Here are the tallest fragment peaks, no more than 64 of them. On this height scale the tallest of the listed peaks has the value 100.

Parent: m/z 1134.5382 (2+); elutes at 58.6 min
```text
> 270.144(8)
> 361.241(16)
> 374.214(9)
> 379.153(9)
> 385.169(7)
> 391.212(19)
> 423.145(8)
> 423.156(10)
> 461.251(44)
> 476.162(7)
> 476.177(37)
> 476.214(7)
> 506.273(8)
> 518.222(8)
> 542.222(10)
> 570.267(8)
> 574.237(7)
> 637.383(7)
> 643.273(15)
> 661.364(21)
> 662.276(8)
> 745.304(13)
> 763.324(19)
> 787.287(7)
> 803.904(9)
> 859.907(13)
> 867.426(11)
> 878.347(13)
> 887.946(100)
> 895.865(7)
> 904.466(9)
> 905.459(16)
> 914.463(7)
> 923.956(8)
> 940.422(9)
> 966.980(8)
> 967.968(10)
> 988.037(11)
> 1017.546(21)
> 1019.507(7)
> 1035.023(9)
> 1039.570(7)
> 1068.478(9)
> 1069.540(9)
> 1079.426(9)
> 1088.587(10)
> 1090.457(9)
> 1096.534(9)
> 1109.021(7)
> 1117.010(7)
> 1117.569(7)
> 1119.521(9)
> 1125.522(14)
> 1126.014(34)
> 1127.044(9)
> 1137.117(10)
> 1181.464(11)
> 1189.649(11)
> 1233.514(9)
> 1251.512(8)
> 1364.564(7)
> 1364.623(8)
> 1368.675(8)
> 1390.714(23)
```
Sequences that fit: {"[Carbamidomethyl]-SFSYTGDSQAQELC[Carbamidomethyl]LYLTK": "toss-up, 40%", "PYEC[Carbamidomethyl]GVC[Carbamidomethyl]GRTYNHVSSLIR": "long shot, 20%"}
Another sequence also explains some of the peaks.
Neutral mass: 2267.062 Da
Interpreted peaks for the first candidate: y3 (361.241) | y5 (637.383) | y8 (1039.570) | b4 (542.222) | b5 (643.273) | precursor-18^2+ (1125.522) | precursor-17^2+ (1126.014)

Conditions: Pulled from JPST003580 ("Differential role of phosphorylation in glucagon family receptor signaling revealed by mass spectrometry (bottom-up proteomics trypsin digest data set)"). Source organism: Homo sapiens. Sample details: strain: FreeStyle 293-F; material: cells; treatment: vehicle (DMSO); time: 10 min. For digestion, trypsin was used.